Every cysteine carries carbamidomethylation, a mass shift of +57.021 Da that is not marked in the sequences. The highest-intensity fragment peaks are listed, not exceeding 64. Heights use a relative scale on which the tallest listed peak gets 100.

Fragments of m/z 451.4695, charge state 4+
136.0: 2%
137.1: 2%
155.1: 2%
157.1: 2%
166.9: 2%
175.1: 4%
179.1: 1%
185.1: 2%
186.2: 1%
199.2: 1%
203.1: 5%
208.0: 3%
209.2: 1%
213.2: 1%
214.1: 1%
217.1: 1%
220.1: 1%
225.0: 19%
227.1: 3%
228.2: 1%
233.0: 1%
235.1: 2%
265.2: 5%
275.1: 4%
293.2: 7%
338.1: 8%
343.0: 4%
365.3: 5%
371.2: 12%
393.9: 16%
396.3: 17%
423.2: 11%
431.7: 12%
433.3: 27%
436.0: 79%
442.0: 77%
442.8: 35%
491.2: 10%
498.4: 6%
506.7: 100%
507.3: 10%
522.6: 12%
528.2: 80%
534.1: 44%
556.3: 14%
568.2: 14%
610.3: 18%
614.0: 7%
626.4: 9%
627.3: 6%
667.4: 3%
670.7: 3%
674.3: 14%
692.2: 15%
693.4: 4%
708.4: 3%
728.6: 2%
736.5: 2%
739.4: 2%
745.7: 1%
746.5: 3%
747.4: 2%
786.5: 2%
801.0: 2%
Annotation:
506.7 y8^2
556.3 y9^2
614.0 y10^2
670.7 y11^2
736.5 y12^2
491.2 y12^3
568.2 y14^3
203.1 b2
692.2 b6
396.3 b7^2
137.1 y1-18
185.1 b2-18
674.3 b6-18
175.1 a2
693.4 b6 iso1
Peptide call: TTEMNDVTNHQPNR(+10.01)K(+8.01) (prob. 0.99)
PTMs: a heavy SILAC label on R14 and a heavy SILAC label on K15; Monoisotopic mass: 1801.8496 Da; Explained intensity: 28%; Bond coverage: 7 of 14; Source protein: Uncharacterized protein (NWMN_2202, A0A0H3KA25); Precursor neutral mass: 1801.849 Da; Order taken from the database: T8-K15

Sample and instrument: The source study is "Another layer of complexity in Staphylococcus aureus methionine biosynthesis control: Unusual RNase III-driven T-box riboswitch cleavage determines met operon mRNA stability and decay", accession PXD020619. This one is from Staphylococcus aureus subsp. aureus str. Newman. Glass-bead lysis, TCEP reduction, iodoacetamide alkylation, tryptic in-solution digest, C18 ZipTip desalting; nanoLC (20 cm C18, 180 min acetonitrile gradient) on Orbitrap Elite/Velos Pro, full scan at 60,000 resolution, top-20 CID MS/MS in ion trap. The sample: strain: Newman; material: cells; medium: chemically defined medium without methionine; treatment: methionine addition after methionine deprivation; dose: 10 mM methionine. The proteins underwent trypsin digestion. Fragment masses are of low resolution, good to about 0.5 m/z.